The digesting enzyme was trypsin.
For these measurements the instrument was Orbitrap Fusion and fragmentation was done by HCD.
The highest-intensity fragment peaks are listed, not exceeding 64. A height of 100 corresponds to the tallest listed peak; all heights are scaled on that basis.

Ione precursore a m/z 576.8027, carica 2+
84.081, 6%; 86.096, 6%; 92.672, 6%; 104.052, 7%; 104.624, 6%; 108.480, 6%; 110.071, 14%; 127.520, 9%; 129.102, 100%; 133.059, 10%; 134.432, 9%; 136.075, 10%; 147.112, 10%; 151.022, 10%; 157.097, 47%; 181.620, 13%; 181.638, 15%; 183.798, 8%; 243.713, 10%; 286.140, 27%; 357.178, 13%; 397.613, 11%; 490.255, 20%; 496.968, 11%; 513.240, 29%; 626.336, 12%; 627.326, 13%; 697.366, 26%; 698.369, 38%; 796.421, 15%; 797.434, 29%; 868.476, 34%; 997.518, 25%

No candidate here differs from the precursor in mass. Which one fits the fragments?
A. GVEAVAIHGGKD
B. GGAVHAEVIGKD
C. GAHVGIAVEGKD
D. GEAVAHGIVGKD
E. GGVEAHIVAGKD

Answer: A, GVEAVAIHGGKD. b and y ions with a match: 7 for A, 0 for B, 0 for C, 2 for D and 0 for E.

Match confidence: 0.99
Marked peaks: 84.081 [imm. K-NH3], 86.096 [imm. L/I], 110.071 [imm. H], 129.102 [a2], 157.097 [b2], 286.140 [b3], 357.178 [b4], 490.255 [y10-NH3^2], 513.240 [y5], 626.336 [y6], 697.366 [y7], 796.421 [y8]